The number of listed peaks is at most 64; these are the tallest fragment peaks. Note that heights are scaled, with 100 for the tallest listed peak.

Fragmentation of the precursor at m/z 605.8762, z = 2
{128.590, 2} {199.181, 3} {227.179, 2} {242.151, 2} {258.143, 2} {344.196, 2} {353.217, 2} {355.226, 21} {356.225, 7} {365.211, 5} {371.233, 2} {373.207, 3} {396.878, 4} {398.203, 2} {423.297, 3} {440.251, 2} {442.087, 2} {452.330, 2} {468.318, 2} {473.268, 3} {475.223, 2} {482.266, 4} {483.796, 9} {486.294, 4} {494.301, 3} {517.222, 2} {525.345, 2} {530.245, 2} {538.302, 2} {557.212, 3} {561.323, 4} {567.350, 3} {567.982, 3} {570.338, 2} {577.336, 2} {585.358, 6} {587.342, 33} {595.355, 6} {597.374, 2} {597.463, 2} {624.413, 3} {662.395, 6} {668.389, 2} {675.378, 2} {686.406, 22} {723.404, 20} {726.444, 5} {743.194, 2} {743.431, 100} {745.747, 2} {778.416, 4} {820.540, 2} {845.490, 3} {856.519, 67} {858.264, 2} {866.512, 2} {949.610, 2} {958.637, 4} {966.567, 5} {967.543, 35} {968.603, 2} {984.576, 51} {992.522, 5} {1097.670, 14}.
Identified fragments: y3 +EPK 373.21 | y4 +I 486.29 | y5 +T 587.34 | y6 +V 686.41 | y7 +G 743.43 | y8 +L 856.52 | y9 +Q 984.58 | y10 +I 1097.67 | b2 +LI 227.18 | b4 +QL 468.32 | b5 +G 525.35 | b6 +V 624.41 | y6-18 668.39 | y9-18 966.57 | y9-17 967.54 | b8-18 820.54 | a2 199.18 | int. IQ 242.15 | int. LGVT 371.23
Ranked matches:
#1 LIQLGVTIEPK (99%)
Modifications: none; Calculated monoisotopic mass: 1209.7333 Da; Precursor error: +3.8 ppm; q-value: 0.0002; Measured neutral mass: 1209.738 Da

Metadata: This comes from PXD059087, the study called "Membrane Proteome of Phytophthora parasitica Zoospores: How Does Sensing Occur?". The sample was obtained from Phytophthora nicotianae. Sample conditions: material: zoospore flagella membrane fraction; time: zoospore stage; medium: V8 liquid medium, then 2% water agar for 7 days, zoospores released in water; extract: membrane-enriched (Mem-PER), SDS-PAGE gel band in-gel tryptic digest. Digested with trypsin. These spectra were measured on timsTOF Pro.